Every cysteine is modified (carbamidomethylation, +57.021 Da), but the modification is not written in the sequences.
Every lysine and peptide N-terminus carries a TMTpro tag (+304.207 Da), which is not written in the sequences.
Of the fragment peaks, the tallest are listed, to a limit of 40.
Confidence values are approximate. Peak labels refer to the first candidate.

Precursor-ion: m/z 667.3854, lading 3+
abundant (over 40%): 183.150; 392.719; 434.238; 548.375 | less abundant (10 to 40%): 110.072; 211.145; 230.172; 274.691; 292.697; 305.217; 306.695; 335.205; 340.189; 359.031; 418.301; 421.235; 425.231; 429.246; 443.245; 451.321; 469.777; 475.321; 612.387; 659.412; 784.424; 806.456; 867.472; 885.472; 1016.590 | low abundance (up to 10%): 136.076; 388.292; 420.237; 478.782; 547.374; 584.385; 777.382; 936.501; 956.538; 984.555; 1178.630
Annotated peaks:
* 451.321 = y1+ +K
* 548.375 = y2+ +P
* 274.691 = y2++
* 806.456 = y4+ +EE
* 1016.590 = y6+ +PL
* 418.301 = b1+ +L
* 475.321 = b2+ +G
* 612.387 = b3+ +H
* 306.695 = b3++
* 335.205 = b4++ +G
* 784.424 = b5+ +D
* 392.719 = b5++
* 885.472 = b6+ +T
* 443.245 = b6++
* 984.555 = b7+ +V
* 659.412 = y3-H2O+
* 867.472 = b6-H2O+
* 434.238 = b6-H2O++
* 584.385 = a3+
* 183.150 = PL-CO internal
* 211.145 = PL internal
* 340.189 = PLE internal
* 110.072 = imm(H)
* 305.217 = whole tag
Top candidate: LGHGDTVPLEEPK
P(correct): 0.99
PTMs: only the fixed ones
Chemical formula: C77[13C]14H148N18[15N]4O27
Monoisotopic mass: 1999.1235 Da
Precursor error: +5.4 ppm
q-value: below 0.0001
Observed mass: 1999.134 Da
Residues whose order the peaks leave open: P8-L9

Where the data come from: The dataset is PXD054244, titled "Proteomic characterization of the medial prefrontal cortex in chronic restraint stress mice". Sample species: Mus musculus. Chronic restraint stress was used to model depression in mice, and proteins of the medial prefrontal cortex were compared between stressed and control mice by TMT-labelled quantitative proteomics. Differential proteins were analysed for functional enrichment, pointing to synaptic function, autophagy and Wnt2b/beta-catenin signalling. Recorded for this sample: material: medial prefrontal cortex. Enzyme: trypsin. The data come from Orbitrap Fusion Lumos.